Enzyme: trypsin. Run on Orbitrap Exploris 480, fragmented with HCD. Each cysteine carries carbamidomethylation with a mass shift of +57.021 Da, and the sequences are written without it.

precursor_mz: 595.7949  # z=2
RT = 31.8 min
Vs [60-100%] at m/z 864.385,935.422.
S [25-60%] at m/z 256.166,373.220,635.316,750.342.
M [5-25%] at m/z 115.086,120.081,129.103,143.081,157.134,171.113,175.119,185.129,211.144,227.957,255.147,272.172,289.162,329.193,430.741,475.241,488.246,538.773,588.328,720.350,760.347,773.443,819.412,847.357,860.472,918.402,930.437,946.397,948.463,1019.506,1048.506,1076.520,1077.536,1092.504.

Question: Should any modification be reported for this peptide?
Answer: No modification to report.

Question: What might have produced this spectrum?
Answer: AALANDFDTPR [very strong]

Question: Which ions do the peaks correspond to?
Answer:
mz,ion
115.09,a2
120.08,Imm-F
143.08,b2
157.13,internal-AL-CO
175.12,y1
185.13,internal-AL
255.15,y2-NH3
256.17,b3
272.17,y2
373.22,y3
488.25,y4
635.32,y5
750.34,y6
847.36,y7-NH3
864.39,y7
918.40,y8-NH3
935.42,y8
1048.51,y9

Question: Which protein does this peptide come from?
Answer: Probable cysteine--tRNA ligase, mitochondrial (Cars2, Q8BYM8, Mus musculus), residues 393 to 403.

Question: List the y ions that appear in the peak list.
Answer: y1, y2, y3, y4, y5, y6, y7, y8 and y9.

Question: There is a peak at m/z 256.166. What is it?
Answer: m/z: 256.166 | Ion: b3 | Description: the first 3 residues (AAL), charge 1+